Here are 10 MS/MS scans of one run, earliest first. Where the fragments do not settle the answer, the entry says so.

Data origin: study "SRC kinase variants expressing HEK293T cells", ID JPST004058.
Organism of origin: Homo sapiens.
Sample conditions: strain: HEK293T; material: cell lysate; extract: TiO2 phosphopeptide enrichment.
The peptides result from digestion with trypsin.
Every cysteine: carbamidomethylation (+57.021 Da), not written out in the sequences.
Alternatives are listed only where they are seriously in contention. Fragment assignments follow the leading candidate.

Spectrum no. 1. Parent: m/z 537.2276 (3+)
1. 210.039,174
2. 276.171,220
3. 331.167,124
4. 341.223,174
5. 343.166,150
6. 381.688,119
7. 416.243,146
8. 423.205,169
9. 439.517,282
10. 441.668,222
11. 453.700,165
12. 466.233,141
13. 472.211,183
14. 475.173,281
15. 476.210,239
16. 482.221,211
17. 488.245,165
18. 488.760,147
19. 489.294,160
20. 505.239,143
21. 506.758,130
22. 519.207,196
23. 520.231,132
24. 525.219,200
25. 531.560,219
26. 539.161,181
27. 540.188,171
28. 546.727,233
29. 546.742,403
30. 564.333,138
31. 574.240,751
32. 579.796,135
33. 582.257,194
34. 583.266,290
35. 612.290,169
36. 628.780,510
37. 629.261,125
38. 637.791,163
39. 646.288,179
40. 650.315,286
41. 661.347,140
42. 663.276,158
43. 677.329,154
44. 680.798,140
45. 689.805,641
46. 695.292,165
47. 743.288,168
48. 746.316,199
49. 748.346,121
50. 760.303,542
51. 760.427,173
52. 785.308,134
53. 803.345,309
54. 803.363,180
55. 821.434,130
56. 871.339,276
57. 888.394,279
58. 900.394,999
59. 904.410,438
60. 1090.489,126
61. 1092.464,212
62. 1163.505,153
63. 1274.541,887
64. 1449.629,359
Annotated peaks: 489.29 (y4), 803.36 (y6 +AY(+79.97)), 904.41 (y7 +T), 1092.46 (y9 +GM), 546.74 (y9^2), 1163.51 (y10 +A), 582.26 (y10^2), 646.29 (y11^2 +Q), 689.81 (y12^2 +S), 1449.63 (y13 +A), 1274.54 (y11-17), 680.80 (y12-18^2), 531.56 (precursor-17^3)
Peptide call: CASQAGMTAY(+79.97)GTRR [high, 99%]
Elemental formula: C60H101N22O24PS2
Theoretical neutral mass: 1608.6538 Da
Precursor error: +4.4 ppm
Residues the ladder does not order: G6-M7, A9-Y10, G11-R14

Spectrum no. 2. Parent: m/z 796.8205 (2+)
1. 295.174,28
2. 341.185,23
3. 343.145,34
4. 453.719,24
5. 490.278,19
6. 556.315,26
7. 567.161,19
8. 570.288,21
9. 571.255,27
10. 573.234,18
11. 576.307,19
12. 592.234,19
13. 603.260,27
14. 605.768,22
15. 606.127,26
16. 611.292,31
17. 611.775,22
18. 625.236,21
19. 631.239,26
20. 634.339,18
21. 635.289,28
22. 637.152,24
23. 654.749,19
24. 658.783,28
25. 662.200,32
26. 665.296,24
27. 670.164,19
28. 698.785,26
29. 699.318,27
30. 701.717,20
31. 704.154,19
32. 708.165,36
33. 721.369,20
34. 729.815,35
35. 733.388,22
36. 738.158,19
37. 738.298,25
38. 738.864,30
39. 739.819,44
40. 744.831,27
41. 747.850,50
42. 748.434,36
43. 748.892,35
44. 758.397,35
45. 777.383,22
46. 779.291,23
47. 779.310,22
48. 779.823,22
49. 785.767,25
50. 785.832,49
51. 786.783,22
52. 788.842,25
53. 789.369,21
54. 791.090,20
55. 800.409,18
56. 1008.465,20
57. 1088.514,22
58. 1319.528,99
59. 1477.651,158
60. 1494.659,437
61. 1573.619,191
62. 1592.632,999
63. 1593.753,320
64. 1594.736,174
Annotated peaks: 576.31 (y6), 777.38 (y9 +GSG), 573.23 (y13^2), 1319.53 (y15 +SS), 592.23 (b6), 343.15 (b3-18), 631.24 (b7-18), 1592.63 (precursor)
Peptide call: WSSSGSGS(+79.97)GSGSGSLGR [very low, 35%] / WSS(+79.97)SGSGSGSGSGSLGR [very low, 30%] / WSSS(+79.97)GSGSGSGSGSLGR [very low, 10%] / WSSSGS(+79.97)GSGSGSGSLGR [very low, 10%]

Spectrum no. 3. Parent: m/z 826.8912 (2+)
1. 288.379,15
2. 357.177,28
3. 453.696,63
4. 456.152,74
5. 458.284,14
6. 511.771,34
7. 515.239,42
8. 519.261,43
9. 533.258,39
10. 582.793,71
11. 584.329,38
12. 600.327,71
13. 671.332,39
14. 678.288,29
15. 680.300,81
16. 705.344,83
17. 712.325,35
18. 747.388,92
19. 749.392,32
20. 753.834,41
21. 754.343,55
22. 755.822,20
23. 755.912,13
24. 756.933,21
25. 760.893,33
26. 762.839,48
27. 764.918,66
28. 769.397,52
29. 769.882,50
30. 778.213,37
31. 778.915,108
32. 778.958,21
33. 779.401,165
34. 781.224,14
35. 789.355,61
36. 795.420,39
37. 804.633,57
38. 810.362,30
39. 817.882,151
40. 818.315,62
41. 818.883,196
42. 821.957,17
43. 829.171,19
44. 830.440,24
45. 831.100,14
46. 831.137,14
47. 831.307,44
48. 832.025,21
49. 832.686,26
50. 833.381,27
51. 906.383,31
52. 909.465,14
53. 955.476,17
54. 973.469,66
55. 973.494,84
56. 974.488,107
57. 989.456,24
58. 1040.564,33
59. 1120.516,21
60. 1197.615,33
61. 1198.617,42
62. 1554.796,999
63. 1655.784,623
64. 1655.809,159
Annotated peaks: 533.26 (y4), 747.39 (y6 +LT), 973.49 (y8 +PE), 1198.62 (y10 +PK), 680.30 (b5), 906.38 (b7 +PE), 453.70 (b7^2), 1120.52 (b9 +LT), 753.83 (b12^2 +EEQ), 515.24 (y4-18), 955.48 (y8-18), 357.18 (b3-98), 511.77 (b9-98^2), 817.88 (precursor-18^2)
Peptide call: RMS(+79.97)PKPELTEEQK [fairly high, 90%]
Elemental formula: C66H114N19O26PS
Theoretical neutral mass: 1651.7641 Da
Precursor error: +2.3 ppm
Residues the ladder does not order: R1-S3, P4-K5, P6-E7, L8-T9, E10-Q12

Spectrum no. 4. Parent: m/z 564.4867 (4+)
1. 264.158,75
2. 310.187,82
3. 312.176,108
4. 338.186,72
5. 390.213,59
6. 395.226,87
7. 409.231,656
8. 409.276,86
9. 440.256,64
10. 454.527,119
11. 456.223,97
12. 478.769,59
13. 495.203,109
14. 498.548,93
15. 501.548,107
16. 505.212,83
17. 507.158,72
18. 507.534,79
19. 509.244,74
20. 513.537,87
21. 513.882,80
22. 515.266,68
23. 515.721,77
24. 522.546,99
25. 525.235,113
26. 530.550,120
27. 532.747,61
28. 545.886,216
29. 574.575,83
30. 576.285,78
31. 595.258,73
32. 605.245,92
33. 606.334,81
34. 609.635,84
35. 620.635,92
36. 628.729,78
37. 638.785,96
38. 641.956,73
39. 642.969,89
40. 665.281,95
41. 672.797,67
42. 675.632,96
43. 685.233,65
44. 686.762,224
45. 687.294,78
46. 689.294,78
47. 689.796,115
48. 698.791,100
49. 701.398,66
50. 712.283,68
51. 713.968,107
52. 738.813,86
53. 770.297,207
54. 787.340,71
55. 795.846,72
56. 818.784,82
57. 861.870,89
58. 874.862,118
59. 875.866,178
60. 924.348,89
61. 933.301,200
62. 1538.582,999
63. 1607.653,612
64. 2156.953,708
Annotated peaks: 312.18 (y2 +HR), 409.23 (y3 +P), 310.19 (y5^2 +PL), 641.96 (y15^3), 675.63 (y16^3 +T), 713.97 (y17^3 +D), 933.30 (b7), 686.76 (b11^2), 818.78 (b13^2 +PS(+79.97)), 1538.58 (b13-98), 874.86 (b15-98^2)
Peptide call: DDTSRY(+79.97)DERPGPS(+79.97)PLPHR [medium, 70%] / DDTS(+79.97)RYDERPGPS(+79.97)PLPHR [very low, 15%] / DDT(+79.97)SRYDERPGPS(+79.97)PLPHR [very low, 5%]

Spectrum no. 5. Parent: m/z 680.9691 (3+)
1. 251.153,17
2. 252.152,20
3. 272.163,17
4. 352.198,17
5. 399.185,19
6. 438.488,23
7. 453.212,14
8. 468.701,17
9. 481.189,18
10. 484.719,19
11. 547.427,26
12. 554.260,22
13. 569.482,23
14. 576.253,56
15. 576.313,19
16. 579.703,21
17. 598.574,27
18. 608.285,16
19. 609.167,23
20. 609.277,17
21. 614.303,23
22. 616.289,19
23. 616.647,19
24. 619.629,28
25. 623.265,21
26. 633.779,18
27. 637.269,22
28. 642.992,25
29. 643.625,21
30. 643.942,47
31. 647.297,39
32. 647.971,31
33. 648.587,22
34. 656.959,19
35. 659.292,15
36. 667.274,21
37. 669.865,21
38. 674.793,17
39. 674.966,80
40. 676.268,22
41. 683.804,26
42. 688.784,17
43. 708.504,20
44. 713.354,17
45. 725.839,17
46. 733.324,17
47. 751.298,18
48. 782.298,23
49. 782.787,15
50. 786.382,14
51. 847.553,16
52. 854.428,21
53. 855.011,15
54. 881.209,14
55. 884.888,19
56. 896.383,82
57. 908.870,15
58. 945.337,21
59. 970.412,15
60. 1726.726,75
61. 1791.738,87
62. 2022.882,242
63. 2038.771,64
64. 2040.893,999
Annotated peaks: 576.25 (y5), 468.70 (y8^2 +CTV), 251.15 (b2 +IH), 352.20 (b3 +T), 683.80 (b11^2), 733.32 (b12^2 +V), 674.79 (b11-18^2), 674.97 (precursor-18^3), 2040.89 (precursor)
Peptide call: IHTGEKPY(+79.97)VCTVPGCDK [fairly high, 90%]
Elemental formula: C84H134N23O30PS2
Theoretical neutral mass: 2039.8846 Da
Precursor error: +0.4 ppm
Residues the ladder does not order: I1-H2, G4-V9, C10-T11, P13-K17

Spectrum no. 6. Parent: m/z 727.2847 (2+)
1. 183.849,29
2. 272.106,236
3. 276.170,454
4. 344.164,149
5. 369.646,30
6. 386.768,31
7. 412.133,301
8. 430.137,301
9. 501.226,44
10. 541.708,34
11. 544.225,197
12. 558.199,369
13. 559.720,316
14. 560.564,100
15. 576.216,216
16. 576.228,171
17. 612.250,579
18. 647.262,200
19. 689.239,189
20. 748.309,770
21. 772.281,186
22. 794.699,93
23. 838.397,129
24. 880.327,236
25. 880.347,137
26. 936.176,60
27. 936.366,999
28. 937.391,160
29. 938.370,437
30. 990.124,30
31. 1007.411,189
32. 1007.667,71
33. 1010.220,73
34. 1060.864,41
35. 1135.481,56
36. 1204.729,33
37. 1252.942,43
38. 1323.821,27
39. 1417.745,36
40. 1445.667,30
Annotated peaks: 276.17 (y2 +TR), 576.22 (y4 +Y(+79.97)G), 647.26 (y5 +A), 748.31 (y6 +T), 936.37 (y8 +GM), 1007.41 (y9 +A), 1135.48 (y10 +Q), 559.72 (y10-17^2), 430.14 (b4-17), 558.20 (b6-17), 689.24 (b7-17)
Peptide call: CASQAGMTAY(+79.97)GTR [medium, 80%] / CASQAGMTAYGT(+79.97)R [very low, 15%]

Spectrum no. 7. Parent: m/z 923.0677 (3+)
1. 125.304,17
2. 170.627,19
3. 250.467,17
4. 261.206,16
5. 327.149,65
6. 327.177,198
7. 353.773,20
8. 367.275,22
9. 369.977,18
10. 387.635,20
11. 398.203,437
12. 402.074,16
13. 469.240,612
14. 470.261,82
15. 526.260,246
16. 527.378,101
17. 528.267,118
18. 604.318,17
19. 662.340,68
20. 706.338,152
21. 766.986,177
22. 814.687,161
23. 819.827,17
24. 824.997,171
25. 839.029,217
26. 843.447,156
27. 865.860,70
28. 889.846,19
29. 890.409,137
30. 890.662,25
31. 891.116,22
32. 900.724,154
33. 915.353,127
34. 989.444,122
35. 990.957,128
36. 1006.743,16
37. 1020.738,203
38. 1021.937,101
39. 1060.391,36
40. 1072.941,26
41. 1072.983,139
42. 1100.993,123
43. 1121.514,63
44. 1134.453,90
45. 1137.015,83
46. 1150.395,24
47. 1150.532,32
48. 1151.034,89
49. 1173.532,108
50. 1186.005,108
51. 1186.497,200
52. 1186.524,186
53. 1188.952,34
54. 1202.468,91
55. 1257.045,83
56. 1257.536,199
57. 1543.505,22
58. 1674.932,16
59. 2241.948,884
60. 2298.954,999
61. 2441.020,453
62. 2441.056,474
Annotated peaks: 989.44 (y20^2), 1072.94 (y21^2 +S(+79.97)), 2241.95 (y22 +P), 2298.95 (y23 +G), 2441.02 (y25 +AA), 398.20 (b5), 469.24 (b6 +A), 526.26 (b7 +G), 1100.99 (y23-98^2), 890.41 (precursor-98^3)
Peptide call: (+42.01)-AAAAAAGPS(+79.97)PGSGPGDSPEGPEGEAPERR [low, 60%]

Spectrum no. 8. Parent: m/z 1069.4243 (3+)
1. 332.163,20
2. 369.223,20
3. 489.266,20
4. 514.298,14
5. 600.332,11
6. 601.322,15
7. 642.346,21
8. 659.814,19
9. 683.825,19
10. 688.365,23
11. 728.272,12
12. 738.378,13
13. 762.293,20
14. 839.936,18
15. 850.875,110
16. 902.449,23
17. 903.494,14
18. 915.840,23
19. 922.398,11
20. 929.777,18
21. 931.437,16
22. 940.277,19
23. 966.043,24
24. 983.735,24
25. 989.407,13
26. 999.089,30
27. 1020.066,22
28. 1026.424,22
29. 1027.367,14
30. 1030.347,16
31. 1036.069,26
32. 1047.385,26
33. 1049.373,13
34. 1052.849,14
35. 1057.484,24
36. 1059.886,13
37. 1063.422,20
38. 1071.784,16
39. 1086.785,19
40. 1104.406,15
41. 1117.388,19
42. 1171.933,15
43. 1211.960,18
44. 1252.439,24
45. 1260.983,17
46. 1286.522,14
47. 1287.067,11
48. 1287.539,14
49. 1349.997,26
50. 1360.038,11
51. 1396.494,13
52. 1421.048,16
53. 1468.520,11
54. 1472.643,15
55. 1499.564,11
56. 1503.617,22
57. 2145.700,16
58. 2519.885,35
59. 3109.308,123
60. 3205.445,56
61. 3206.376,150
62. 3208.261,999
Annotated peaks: 601.32 (y5), 688.37 (y6 +S), 902.45 (y8 +DV), 1499.56 (y13), 915.84 (y16^2 +DSE), 600.33 (b6), 1052.85 (b20^2), 1117.39 (b21^2 +E), 1211.96 (y23-17^2), 1063.42 (precursor-18^3)
Peptide call: KVTSPSS(+79.97)SSSSSSSDSES(+79.97)DDEADVSEVTPR [very low, 10%] / KVTSPSSS(+79.97)SSSSSSDSES(+79.97)DDEADVSEVTPR [very low, 10%] / KVTSPSSSSSS(+79.97)SSSDSES(+79.97)DDEADVSEVTPR [very low, 10%] / KVTSPSSSSSSS(+79.97)SSDSES(+79.97)DDEADVSEVTPR [very low, 5%]

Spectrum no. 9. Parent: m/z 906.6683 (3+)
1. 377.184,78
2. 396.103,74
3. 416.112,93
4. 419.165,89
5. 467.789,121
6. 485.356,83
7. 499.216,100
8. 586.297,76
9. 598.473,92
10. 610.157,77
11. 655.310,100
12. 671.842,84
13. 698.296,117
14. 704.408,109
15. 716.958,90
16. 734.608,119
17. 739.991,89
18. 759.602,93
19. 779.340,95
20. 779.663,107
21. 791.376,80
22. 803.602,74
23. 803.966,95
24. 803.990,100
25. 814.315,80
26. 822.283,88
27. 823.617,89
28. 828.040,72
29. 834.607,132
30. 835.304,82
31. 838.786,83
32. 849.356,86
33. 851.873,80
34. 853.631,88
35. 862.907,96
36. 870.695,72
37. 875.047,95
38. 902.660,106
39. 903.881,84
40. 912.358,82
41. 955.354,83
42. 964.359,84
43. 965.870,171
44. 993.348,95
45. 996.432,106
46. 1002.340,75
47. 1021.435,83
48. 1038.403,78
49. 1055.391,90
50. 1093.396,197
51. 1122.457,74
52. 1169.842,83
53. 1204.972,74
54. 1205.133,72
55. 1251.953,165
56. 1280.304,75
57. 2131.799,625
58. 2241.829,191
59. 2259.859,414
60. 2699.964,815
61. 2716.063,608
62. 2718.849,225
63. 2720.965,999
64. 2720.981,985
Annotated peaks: 698.30 (y6), 996.43 (y10), 964.36 (y17^2), 2131.80 (y19 +GF), 2259.86 (y20 +Q), 1251.95 (y21^2 +Y(+79.97)), 1093.40 (b9), 955.35 (y17-18^2), 2241.83 (y20-18), 1002.34 (b17-17^2)
Peptide call: NTY(+79.97)QGFNGMDRDY(+79.97)GPGSYGGMDR [medium, 75%] / NTY(+79.97)QGFNGMDRDYGPGS(+79.97)YGGMDR [very low, 5%]

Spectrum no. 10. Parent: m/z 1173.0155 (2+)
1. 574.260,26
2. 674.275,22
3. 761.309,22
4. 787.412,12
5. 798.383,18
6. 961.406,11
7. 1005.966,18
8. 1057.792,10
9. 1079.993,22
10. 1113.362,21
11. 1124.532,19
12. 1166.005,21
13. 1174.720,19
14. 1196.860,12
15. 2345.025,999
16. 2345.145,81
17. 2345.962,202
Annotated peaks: 787.41 (y7), 1079.99 (y19^2), 674.28 (b6), 761.31 (b7 +S), 2345.03 (precursor)
Peptide call: ADRDESSPY(+79.97)AAMLAAQDVAQR [low, 50%] / ADRDESS(+79.97)PYAAMLAAQDVAQR [very low, 10%]